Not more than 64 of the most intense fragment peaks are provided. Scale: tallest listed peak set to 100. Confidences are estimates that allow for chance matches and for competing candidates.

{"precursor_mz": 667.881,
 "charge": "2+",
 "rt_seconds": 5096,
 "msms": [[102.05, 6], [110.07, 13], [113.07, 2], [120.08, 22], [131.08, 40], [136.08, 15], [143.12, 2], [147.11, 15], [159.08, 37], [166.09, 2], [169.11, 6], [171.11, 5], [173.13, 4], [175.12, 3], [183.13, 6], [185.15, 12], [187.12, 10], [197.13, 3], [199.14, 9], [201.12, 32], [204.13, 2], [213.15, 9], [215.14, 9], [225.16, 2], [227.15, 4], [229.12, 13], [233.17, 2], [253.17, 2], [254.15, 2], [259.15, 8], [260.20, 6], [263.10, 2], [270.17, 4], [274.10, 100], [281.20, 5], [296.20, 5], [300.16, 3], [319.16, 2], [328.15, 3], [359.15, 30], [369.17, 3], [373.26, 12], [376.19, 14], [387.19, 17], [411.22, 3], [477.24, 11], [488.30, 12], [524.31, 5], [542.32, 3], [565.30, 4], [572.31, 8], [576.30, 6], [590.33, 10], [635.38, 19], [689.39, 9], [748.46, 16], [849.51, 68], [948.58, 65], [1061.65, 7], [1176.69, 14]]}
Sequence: SADIVTLFDLIK [0.99]
Mods: none | Molecular formula: C62H103N13O19 | Monoisotopic mass: 1333.7493 Da | Backbone bonds with an ion: 9 of 11 | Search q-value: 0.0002 | Measured neutral mass: 1333.747 Da | Cleavage: one end was not made by the enzyme | Order not fixed by the main ion series: S1-A2, D9-L10
Interpreted peaks:
120.08: immonium F
131.08: a2
147.11: y1
159.08: b2
173.13: internal VT-CO
197.13: internal TL-H2O
201.12: internal VT
215.14: internal TL
229.12: internal DI
260.20: y2
263.10: internal FD
274.10: b3
369.17: b4-H2O
376.19: internal LFD
387.19: b4
477.24: internal TLFD
488.30: y4
635.38: y5
748.46: y6
849.51: y7
948.58: y8
1061.65: y9
1176.69: y10

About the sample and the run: Digestion was done with trypsin.